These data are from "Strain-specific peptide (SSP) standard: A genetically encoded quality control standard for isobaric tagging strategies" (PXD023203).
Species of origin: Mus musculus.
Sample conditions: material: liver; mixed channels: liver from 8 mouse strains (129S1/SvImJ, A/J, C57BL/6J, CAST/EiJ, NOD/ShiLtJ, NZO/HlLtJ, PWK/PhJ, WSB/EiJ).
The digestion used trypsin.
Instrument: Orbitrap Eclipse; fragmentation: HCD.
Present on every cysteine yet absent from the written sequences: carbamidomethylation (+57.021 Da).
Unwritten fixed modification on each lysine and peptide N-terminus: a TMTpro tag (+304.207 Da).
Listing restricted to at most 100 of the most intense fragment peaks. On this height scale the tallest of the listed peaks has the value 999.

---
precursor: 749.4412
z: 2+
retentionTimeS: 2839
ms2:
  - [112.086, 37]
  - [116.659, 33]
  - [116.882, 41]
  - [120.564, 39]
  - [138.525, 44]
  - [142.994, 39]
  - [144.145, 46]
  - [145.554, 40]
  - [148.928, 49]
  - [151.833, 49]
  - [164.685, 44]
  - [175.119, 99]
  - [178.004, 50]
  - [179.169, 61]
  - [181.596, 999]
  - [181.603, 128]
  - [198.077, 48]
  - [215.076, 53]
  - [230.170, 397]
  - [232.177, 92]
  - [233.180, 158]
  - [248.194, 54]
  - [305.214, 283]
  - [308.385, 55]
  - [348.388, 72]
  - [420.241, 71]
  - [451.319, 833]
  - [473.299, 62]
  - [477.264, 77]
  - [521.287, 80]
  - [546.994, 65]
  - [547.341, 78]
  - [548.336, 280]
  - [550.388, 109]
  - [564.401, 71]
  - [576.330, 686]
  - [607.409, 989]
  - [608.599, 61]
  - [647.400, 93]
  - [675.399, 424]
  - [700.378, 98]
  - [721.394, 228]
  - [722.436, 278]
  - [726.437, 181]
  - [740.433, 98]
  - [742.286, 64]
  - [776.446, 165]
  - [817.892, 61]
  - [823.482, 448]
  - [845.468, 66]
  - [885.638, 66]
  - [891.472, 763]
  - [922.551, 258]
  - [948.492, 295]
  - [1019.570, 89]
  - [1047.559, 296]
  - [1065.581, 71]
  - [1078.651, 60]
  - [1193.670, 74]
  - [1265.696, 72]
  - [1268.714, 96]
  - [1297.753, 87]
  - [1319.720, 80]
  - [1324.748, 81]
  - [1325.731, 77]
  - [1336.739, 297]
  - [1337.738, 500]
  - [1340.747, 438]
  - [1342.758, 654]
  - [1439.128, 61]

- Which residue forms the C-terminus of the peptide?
  That is lysine (K).

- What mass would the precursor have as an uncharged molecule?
  By the relation M = (m/z − 1.00728) × 2, M is 1496.868 Da.

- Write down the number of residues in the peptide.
  9 residues.

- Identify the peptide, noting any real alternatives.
  1. S(fo)GVVTDGVK: probable

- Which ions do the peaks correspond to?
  [(451.319, "y1"), (550.388, "y2"), (607.409, "y3"), (722.436, "y4"), (823.482, "y5"), (922.551, "y6"), (1078.651, "y8"), (420.241, "b1"), (477.264, "b2"), (576.330, "b3"), (675.399, "b4"), (776.446, "b5"), (891.472, "b6"), (948.492, "b7"), (1047.559, "b8"), (548.336, "a3"), (647.400, "a4"), (1019.570, "a8"), (740.433, "parent-H2O^2+"), (305.214, "tag ion")]

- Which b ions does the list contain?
  b1, b2, b3, b4, b5, b6, b7 and b8.

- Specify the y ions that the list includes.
  y1, y2, y3, y4, y5, y6 and y8.